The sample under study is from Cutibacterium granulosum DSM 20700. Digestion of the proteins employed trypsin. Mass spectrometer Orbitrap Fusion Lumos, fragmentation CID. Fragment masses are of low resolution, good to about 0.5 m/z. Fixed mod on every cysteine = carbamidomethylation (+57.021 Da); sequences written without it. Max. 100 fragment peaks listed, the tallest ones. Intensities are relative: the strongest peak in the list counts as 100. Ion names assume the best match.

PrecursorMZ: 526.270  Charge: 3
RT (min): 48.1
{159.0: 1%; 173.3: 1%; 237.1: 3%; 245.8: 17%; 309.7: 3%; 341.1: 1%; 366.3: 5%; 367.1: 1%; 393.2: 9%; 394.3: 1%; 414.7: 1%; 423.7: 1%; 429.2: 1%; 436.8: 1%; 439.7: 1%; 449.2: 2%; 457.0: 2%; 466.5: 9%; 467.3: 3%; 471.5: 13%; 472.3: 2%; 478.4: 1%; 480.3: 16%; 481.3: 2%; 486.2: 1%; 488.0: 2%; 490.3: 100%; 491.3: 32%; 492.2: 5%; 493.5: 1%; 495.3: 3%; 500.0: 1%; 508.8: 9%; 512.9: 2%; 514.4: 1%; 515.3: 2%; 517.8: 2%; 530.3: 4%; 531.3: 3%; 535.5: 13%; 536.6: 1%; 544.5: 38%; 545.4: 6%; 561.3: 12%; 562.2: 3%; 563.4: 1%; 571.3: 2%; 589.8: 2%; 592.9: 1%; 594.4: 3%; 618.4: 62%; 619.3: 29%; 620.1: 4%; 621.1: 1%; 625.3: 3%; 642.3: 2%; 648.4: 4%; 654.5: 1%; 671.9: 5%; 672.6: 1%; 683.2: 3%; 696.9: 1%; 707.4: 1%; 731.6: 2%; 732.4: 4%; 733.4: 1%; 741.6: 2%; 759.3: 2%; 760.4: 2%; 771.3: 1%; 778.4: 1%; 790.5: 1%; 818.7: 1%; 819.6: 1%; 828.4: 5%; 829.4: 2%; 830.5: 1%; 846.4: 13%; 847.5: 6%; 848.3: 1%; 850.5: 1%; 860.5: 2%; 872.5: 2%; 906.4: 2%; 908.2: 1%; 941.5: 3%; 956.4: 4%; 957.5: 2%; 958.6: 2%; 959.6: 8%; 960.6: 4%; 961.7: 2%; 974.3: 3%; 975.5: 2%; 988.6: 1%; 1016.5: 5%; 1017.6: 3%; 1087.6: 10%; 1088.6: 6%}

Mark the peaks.
y4 (490.3) | y6 (618.4) | b10++ (544.5) | y6 iso1 (619.3) | y4++ (245.8) | b8++ (480.3) | b10-H2O++ (535.5) | b8-H2O++ (471.5) | b7 (846.4) | y5 (561.3) | b10 (1087.6) | b9++ (508.8) | y3 (393.2) | b8 (959.6) | b7 iso1 (847.5) | b10 iso1 (1088.6) | y7++ (366.3) | b9 (1016.5) | b7-H2O (828.4) | b8 iso1 (960.6) | y5 iso1 (562.2) | b8-H2O (941.5) | y6++ (309.7) | b9 iso1 (1017.6) | y11++ (625.3) | b7-H2O iso1 (829.4) | b6 (759.3) | y7 (731.6) | y3 iso1 (394.3)

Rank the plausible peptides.
VIDHMYSIGAPFAR
Match probability: 0.99

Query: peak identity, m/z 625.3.
The peak at m/z 625.3 is the ion y11++, which here means the last 11 residues (HMYSIGAPFAR), charge 2+.

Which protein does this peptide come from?
Succinate dehydrogenase (sdhA, A0A9X5LTU8), residues 136 to 149.

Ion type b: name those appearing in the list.
b6, b7, b8, b9 and b10.